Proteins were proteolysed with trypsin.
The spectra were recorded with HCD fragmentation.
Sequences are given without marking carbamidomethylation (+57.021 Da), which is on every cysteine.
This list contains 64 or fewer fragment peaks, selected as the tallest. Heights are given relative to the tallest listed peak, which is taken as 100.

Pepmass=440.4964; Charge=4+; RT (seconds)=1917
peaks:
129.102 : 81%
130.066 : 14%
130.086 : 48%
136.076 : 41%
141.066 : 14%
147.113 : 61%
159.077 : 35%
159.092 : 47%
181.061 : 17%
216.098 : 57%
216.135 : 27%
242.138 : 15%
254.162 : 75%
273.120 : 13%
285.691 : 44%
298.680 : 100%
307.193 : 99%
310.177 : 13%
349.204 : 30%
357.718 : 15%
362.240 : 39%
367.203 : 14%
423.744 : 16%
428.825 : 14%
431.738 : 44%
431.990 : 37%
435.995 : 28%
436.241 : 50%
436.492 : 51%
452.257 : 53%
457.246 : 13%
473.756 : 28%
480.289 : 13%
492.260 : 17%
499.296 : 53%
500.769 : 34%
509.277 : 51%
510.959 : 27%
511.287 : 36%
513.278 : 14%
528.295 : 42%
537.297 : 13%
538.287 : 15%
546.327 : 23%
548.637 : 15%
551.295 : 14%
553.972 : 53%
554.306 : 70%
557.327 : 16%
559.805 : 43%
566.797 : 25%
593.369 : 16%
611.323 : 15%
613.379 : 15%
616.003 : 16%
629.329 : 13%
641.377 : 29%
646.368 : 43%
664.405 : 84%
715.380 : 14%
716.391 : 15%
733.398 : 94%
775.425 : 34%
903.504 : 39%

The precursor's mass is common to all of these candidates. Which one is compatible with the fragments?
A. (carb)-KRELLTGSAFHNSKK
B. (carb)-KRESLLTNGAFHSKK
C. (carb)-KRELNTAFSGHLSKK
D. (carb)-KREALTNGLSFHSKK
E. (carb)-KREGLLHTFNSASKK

D, which is (carb)-KREALTNGLSFHSKK.

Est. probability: 98%
What each peak is:
147.113	y1 +K
362.240	y3 +SK
499.296	y4 +H
646.368	y5 +F
733.398	y6 +S
367.203	y6++
423.744	y7++ +L
903.504	y8 +G
452.257	y8++
509.277	y9++ +N
559.805	y10++ +T
716.391	y13++ +EAL
457.246	b3 +(carb)-KRE
528.295	b4 +A
641.377	b5 +L
538.287	b14+++
129.102	y1-H2O
130.086	y1-NH3
629.329	y5-NH3
715.380	y6-H2O
500.769	y9-NH3++
551.295	y10-NH3++
613.379	a5
435.995	precursor-H2O++++
436.241	precursor-NH3++++
273.120	int(TNG)
436.492	precursor-NH3++++ 13C